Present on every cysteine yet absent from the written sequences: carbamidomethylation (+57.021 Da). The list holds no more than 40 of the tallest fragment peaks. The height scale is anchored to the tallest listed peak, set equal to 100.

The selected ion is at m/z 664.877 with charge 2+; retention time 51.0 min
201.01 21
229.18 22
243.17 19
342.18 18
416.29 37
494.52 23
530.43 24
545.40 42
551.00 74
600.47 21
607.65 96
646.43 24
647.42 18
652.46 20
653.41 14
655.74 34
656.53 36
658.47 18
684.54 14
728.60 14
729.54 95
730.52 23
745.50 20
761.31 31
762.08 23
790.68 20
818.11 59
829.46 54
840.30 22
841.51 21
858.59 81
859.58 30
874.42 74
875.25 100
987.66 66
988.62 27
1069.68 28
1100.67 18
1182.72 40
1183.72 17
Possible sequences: {"DLLEEAIERIK": 0.99}
Elemental formula: C58H101N15O20 | Calculated monoisotopic mass: 1327.7347 Da | Intensity explained: 58% | Cleavages seen: 10 of 10 | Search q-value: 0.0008 | Measured neutral mass: 1327.739 Da | Stretches of unproven order: none
Assigned peaks:
  229.18 b2
  243.17 y2-NH3
  342.18 b3
  416.29 y3
  494.52 y8++
  545.40 y4
  551.00 y9++
  600.47 b5
  607.65 y10++
  655.74 prec-H2O++
  658.47 y5
  729.54 y6
  730.52 y6 M+1
  858.59 y7
  859.58 y7 M+1
  987.66 y8
  988.62 y8 M+1
  1069.68 b9
  1100.67 y9
  1182.72 b10
  1183.72 b10 M+1

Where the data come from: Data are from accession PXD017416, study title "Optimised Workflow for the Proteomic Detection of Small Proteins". Species of origin: Bacillus subtilis subsp. subtilis str. 168. Protease used: trypsin. Fragment ions were generated by CID. Low-resolution MS/MS; allow 0.5 m/z on fragment masses.